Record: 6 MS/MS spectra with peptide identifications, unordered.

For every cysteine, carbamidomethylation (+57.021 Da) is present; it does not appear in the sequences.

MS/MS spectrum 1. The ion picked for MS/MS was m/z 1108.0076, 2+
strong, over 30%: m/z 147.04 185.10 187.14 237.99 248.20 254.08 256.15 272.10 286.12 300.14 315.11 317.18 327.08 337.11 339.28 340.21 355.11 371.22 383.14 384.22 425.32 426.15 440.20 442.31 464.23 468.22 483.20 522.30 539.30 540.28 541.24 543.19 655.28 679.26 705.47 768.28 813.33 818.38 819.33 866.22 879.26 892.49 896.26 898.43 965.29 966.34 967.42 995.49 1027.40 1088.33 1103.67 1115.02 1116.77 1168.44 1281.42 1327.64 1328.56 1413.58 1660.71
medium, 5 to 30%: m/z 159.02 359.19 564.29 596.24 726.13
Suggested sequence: ASIVGEITYNSDFYDYETK (0.99)
Formula: C100H143N21O36; Calculated monoisotopic mass: 2214.0005 Da; Precursor error: +0.1 ppm; Explained intensity: 24%; Bonds covered: 10 of 18; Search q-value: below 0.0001; Species: Trichodesmium erythraeum
Annotation: {"y5": 655.28, "y4": 540.28, "y6": 818.38, "b3": 272.10, "y7": 965.29, "y2": 248.20, "b6-H2O": 539.30, "b4": 371.22, "y1": 147.04, "y10": 1281.42, "y6+i": 819.33, "b2": 159.02, "y3-H2O": 359.19}

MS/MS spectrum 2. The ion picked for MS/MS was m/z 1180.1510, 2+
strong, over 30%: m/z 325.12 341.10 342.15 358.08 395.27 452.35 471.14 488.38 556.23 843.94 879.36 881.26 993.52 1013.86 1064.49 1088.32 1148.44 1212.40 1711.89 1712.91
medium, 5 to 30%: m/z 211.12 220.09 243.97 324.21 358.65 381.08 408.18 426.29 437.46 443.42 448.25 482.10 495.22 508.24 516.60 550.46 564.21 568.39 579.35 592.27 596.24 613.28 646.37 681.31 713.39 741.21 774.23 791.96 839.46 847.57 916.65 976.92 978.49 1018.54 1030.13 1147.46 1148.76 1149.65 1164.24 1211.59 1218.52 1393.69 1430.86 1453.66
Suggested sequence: LIDEIPILAVAAM(ox)FAEGTTVIR (0.90)
Formula: C107H179N25O32S; Calculated monoisotopic mass: 2358.2869 Da; Precursor error: +0.2 ppm; Explained intensity: 18%; Bonds covered: 8 of 21; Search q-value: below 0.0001; Species: Trichodesmium erythraeum
Annotation: {"b4": 471.14, "b3": 342.15, "y9": 993.52, "y4": 488.38, "b6": 681.31, "b9": 978.49, "b3-H2O": 324.21, "y6": 646.37, "y11": 1211.59, "b11": 1148.76}

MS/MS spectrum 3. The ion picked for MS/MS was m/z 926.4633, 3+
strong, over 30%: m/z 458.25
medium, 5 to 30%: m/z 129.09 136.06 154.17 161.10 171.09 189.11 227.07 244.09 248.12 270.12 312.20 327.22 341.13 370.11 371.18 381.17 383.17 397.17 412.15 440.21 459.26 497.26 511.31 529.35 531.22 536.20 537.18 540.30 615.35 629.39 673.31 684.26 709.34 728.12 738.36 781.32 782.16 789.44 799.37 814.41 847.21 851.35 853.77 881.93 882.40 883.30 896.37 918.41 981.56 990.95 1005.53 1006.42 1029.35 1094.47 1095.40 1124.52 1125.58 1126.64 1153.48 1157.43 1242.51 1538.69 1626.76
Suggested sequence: STVNENSALVHSGSGANFSEFLAPLTK (0.90)
Formula: C121H189N33O42; Calculated monoisotopic mass: 2776.3668 Da; Precursor error: +0.5 ppm; Explained intensity: 44%; Bonds covered: 10 of 26; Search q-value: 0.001; Species: Trichodesmium erythraeum
Annotation: {"y4": 458.25, "y5": 529.35, "b2-H2O": 171.09, "y4+i": 459.26, "y2": 248.12, "y9": 1005.53, "b3-H2O": 270.12, "y7": 789.44, "y8": 918.41, "b2": 189.11, "y9+i": 1006.42, "b5": 531.22, "y17(2+)": 881.93, "y4-H2O": 440.21, "a2": 161.10, "a11 or y22(2+)": 1124.52, "y5-H2O": 511.31, "y15": 1538.69, "y1-H2O": 129.09}

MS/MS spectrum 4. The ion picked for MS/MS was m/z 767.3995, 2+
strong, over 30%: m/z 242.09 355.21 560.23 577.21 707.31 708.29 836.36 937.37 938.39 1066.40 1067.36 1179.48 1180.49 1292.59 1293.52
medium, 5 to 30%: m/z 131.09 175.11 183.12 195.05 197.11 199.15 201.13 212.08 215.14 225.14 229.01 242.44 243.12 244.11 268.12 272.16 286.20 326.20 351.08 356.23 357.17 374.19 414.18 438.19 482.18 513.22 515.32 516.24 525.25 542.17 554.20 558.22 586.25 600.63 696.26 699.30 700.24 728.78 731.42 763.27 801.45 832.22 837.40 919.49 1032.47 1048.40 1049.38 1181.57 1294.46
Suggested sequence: IQLLETEFGEAQR (0.99)
Formula: C67H108N18O23; Calculated monoisotopic mass: 1532.7835 Da; Precursor error: +0.6 ppm; Explained intensity: 62%; Bonds covered: 9 of 12; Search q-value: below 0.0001; Species: Trichodesmium erythraeum
Annotation: {"y11": 1292.59, "y9": 1066.40, "b2": 242.09, "y8": 937.37, "y10": 1179.48, "y6": 707.31, "b3": 355.21, "y10+i": 1180.49, "y9+i": 1067.36, "y11+i": 1293.52, "y7": 836.36, "y5": 560.23, "y8+i": 938.39, "y6+i": 708.29, "b2-NH3": 225.14, "y9-H2O": 1048.40, "y1": 175.11, "b3+i": 356.23, "y3": 374.19, "y2-NH3": 286.20, "y7+i": 837.40}

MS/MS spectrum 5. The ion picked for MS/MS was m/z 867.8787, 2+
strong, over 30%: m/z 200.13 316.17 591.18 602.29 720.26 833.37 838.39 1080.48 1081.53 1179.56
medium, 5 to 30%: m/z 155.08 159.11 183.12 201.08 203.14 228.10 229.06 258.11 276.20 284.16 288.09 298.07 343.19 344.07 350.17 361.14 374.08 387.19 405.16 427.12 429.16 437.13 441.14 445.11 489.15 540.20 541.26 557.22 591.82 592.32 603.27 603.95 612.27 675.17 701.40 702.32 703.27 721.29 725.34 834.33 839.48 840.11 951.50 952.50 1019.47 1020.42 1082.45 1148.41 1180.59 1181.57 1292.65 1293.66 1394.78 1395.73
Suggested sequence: NLDDEEWLEWEEK (0.99)
Formula: C77H107N17O29; Calculated monoisotopic mass: 1733.7421 Da; Precursor error: +0.5 ppm; Explained intensity: 33%; Bonds covered: 9 of 12; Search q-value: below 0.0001; Species: Trichodesmium erythraeum
Annotation: {"a2": 200.13, "y4": 591.18, "y5": 720.26, "y6": 833.37, "b2": 228.10, "y3-H2O": 387.19, "y5+i": 721.29, "y8": 1148.41, "y6+i": 834.33, "y2": 276.20, "y3": 405.16, "y7": 1019.47, "b3": 343.19, "W immonium": 159.11, "y2-H2O": 258.11, "b4-NH3": 441.14}

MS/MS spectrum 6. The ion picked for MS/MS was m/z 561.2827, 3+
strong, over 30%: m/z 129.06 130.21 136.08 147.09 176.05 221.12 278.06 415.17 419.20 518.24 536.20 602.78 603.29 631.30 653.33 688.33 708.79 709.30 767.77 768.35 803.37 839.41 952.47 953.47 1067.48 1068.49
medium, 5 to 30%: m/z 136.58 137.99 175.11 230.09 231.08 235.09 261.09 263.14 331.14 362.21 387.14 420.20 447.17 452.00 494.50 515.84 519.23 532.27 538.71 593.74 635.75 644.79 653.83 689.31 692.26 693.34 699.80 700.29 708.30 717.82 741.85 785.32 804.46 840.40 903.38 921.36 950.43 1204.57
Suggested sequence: FTQTHDLFRPYEK (0.99)
Formula: C78H112N20O22; Calculated monoisotopic mass: 1680.8260 Da; Precursor error: +0.2 ppm; Explained intensity: 34%; Bonds covered: 11 of 12; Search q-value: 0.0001; Species: Trichodesmium erythraeum
Annotation: {"y8": 1067.48, "a2": 221.12, "y9(2+)": 602.78, "y6": 839.41, "y7": 952.47, "y10(2+)": 653.33, "y8+i": 1068.49, "Y immonium": 136.08, "y4": 536.20, "b10(3+)": 415.17, "y1-H2O": 129.06, "y12(2+)": 767.77, "y1": 147.09, "y5": 692.26, "y9-H2O(2+)": 593.74, "y6+i": 840.40, "y9": 1204.57, "y11(2+)": 717.82, "y11-H2O(2+)": 708.30}

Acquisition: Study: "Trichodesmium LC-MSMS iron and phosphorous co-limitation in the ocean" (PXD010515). The sample comes from Trichodesmium erythraeum IMS101. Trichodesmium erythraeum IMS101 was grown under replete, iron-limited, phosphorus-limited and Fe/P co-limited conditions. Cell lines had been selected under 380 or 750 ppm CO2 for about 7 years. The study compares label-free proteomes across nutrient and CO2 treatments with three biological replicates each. Sample details: strain: IMS101. Proteolysis: trypsin. Spectra were acquired on Orbitrap Fusion. Fragment m/z values are accurate only to about 0.5.